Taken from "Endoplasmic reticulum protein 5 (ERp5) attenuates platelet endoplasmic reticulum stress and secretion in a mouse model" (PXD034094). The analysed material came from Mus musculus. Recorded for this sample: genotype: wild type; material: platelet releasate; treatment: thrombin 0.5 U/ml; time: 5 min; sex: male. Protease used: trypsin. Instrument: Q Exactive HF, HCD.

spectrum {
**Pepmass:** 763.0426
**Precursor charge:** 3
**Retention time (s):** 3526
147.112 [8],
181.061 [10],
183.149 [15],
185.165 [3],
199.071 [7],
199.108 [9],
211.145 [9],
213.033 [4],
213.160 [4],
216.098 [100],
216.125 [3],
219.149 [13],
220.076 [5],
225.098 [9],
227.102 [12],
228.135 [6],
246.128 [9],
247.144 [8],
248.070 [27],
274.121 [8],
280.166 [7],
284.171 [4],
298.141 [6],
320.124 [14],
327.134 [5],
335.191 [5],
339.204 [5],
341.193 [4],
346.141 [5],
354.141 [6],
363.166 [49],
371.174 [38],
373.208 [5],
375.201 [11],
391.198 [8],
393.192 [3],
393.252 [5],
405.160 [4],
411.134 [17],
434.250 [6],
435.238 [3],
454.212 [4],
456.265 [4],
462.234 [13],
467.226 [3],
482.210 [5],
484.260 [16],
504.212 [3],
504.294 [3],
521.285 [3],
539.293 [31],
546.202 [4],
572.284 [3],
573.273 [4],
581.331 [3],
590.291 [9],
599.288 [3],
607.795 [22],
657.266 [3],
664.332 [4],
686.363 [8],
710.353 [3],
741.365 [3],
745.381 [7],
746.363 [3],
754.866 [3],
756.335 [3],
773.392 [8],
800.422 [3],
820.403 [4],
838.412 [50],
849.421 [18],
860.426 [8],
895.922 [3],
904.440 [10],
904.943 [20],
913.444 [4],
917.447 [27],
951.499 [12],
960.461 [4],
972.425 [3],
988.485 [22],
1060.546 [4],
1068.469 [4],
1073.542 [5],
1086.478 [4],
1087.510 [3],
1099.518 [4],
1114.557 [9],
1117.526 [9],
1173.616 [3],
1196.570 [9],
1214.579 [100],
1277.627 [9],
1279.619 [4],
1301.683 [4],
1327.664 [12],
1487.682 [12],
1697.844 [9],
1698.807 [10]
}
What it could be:
1. SQFVQPIC[Carbamidomethyl]LPEAGSSFPTGHK (high, 99%)
Mods: carbamidomethylation on C8
Elemental formula: C102H155N27O31S
Theoretical neutral mass: 2286.1103 Da
Matched intensity: 68%
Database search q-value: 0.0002
Protein: Hepatocyte growth factor activator serine protease (Hgfac, Q9R098)
Residues: 512-532
Organism: Mus musculus
Precursor neutral mass: 2286.106 Da
Order not shown by the fragments: S1-Q2, P6-I7, P17-T18
Matched peaks: 147.112 y1; 284.171 y2; 341.193 y3; 539.293 y5; 686.363 y6; 773.392 y7; 860.426 y8; 917.447 y9; 988.485 y10; 1117.526 y11; 1214.579 y12; 607.795 y12 2+; 1327.664 y13; 664.332 y13 2+; 1487.682 y14; 1697.844 y16; 849.421 y16 2+; 913.444 y17 2+; 216.098 b2; 363.166 b3; 462.234 b4; 590.291 b5; 960.461 b8; 1073.542 b9; 521.285 y5-H2O; 1099.518 y11-H2O; 1196.570 y12-H2O; 904.440 y17-H2O 2+; 904.943 y17-NH3 2+; 199.071 b2-NH3; 346.141 b3-NH3; 572.284 b5-H2O; 183.149 internal-PI-CO; 199.108 internal-PT; 211.145 internal-PI; 219.149 internal-FV-CO; 227.102 internal-PE; 228.135 internal-VQ; 246.128 internal-IC[Carbamidomethyl]-CO; 247.144 internal-FV; 274.121 internal-IC[Carbamidomethyl]; 298.141 internal-PEA; 339.204 internal-QPI; 371.174 internal-PIC[Carbamidomethyl]; 375.201 internal-QFV; 484.260 internal-PIC[Carbamidomethyl]L; 710.353 internal-PIC[Carbamidomethyl]LPE
Likely also present: SC[Carbamidomethyl]YYLPC[Carbamidomethyl]FVTSK, 2+, precursor 762.84. Ions: 248.070 b2; 335.191 y3; 411.134 b3; 581.331 y5; 741.365 y6; 838.412 y7; 951.499 y8; 1114.557 y9; 1277.627 y10